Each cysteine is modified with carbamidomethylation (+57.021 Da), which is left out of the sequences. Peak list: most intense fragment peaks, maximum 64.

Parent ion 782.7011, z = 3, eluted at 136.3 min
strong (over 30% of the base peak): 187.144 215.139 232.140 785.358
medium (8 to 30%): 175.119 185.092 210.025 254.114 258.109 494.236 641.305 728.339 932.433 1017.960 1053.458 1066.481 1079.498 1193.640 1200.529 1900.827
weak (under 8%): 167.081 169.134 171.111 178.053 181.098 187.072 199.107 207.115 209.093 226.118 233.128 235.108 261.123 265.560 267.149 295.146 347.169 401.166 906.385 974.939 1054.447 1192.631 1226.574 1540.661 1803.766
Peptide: LTPSSEYDRAFFFGSFFN(deam)GR, probability 99%
Monoisotopic mass: 2345.0753 Da
Precursor mass error: +2.6 ppm
Bonds covered: 12 of 19
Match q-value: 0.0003
Source protein: Large ribosomal subunit protein uL4m (LtaPh_1112600, A0A640KBE3)
Residues: 278-297
Organism: Leishmania tarentolae
Stretches of unproven order: L1-T2, S4-A10
Ion assignments: PS-H2O internal at 167.08 | TP-CO internal at 171.11 | y(1) at 175.12 | TP-H2O internal at 181.10 | PS internal at 185.09 | a(2) at 187.14 | TP internal at 199.11 | SF-CO internal at 207.12 | b(2) at 215.14 | y(2) at 232.14 | SF internal at 235.11 | FF-CO internal at 267.15 | FF internal at 295.15 | y(3) at 347.17 | PSSE internal at 401.17 | y(4) at 494.24 | y(5) at 641.31 | y(6) at 728.34 | y(7) at 785.36 | y(8) at 932.43 | y(17)^2 at 1017.96 | y(18)^2 at 1066.48 | y(9) at 1079.50 | y(10) at 1226.57

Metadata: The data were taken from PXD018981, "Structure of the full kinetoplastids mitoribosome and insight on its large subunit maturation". Organisms in this study: Leishmania tarentolae and Trypanosoma cruzi cruzi. The proteins had been digested by trypsin. MS instrument: Q Exactive | fragmentation: HCD.